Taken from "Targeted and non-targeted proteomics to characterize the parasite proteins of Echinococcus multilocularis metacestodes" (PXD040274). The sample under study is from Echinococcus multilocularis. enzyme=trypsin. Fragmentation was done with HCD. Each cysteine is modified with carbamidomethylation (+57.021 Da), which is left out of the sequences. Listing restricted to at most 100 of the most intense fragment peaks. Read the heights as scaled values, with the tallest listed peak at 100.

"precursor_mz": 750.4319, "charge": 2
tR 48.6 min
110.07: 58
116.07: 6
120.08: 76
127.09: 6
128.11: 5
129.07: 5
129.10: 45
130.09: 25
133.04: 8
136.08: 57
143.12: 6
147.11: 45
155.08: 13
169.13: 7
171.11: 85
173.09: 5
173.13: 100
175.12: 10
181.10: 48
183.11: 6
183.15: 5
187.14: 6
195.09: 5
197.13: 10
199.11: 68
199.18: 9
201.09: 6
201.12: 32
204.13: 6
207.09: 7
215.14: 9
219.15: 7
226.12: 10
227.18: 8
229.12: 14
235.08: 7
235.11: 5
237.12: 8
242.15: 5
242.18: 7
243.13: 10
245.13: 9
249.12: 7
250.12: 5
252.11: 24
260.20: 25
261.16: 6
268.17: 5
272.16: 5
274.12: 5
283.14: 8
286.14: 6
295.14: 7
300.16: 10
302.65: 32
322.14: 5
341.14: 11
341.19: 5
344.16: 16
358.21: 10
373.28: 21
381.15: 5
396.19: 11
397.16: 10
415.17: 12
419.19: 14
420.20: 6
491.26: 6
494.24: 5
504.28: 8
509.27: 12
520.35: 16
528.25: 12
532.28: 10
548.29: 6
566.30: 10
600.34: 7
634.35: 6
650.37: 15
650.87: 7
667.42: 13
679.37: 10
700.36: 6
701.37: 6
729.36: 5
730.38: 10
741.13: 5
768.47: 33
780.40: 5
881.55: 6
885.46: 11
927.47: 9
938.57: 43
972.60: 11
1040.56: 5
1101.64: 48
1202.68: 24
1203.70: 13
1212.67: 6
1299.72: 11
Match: SLPTYGITFFLIK
Reliability: 99%
PTMs: none
Bonds covered: 11 of 12
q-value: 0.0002
Taxon: Echinococcus multilocularis
Order taken from the database: S1-L2
Explained peaks: immonium F 120.08; y1-H2O 129.10; y1-NH3 130.09; immonium Y 136.08; y1 147.11; a2 173.13; b2-H2O 183.11; b2 201.12; y2-H2O 242.18; y2 260.20; GIT internal 272.16; TYG internal 322.14; y3 373.28; TFF internal 396.19; PTYG internal 419.19; ITFF internal 509.27; y4 520.35; PTYGI internal 532.28; y11++ 650.37; y5 667.42; y6 768.47; y7 881.55; y8 938.57; y9 1101.64; y10 1202.68; y11 1299.72